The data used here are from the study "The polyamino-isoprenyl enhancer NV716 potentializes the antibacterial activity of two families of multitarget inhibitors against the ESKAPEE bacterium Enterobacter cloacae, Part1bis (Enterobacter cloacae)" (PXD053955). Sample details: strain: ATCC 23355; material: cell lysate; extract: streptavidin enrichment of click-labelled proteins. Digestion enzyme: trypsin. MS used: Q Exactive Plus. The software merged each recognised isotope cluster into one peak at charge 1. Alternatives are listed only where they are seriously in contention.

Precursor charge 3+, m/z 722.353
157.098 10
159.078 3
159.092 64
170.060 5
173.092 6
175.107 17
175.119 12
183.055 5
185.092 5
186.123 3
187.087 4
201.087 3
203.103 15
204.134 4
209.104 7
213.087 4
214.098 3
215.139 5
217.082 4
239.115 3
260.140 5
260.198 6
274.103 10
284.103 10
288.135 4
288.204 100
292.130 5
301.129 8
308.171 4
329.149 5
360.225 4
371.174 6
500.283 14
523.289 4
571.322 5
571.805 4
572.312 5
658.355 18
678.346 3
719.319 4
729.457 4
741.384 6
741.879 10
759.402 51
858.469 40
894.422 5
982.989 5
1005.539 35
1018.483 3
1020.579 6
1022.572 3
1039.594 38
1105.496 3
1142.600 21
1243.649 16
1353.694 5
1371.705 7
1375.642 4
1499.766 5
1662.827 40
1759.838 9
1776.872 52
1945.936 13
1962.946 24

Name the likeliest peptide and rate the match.
TTWNYQQTHFVTSAPDIR
How sure: 0.99

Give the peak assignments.
y(2) 288.204
immonium W 159.092
y(15) 1776.872
y(7) 759.402
y(14) 1662.827
y(8) 858.469
y(9) 1005.539
y(16) 1962.946
y(10) 1142.600
y(6) 658.355
a(2) 175.107
y(11) 1243.649
b(2) 203.103
y(4) 500.283
y(16)-NH3 1945.936
y(1) 175.119
y(13)-NH3++ 741.879
y(15)-NH3 1759.838
internal WN 301.129
y(12) 1371.705
b(3)-H2O 371.174
y(7)-H2O 741.384
y(5) 571.322
y(13) 1499.766
internal YQ 292.130
y(10)++ 13C 572.312
internal TW-CO 260.140
b(2)-H2O 185.092
y(12)-H2O 1353.694
y(10)++ 571.805
internal PD 213.087
internal TW 288.135
internal TH 239.115
internal SA 159.078

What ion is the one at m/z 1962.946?
m/z 1962.946, ion y(16), the last 16 residues (WNYQQTHFVTSAPDIR), charge 1+.

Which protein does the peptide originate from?
Probable GTP-binding protein EngB (engB, A0A6S5JSH1), residues 2 to 19; the same sequence is also encoded elsewhere (other genes: 1).

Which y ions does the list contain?
y1, y2, y4, y5, y6, y7, y8, y9, y10, y11, y12, y13, y14, y15 and y16.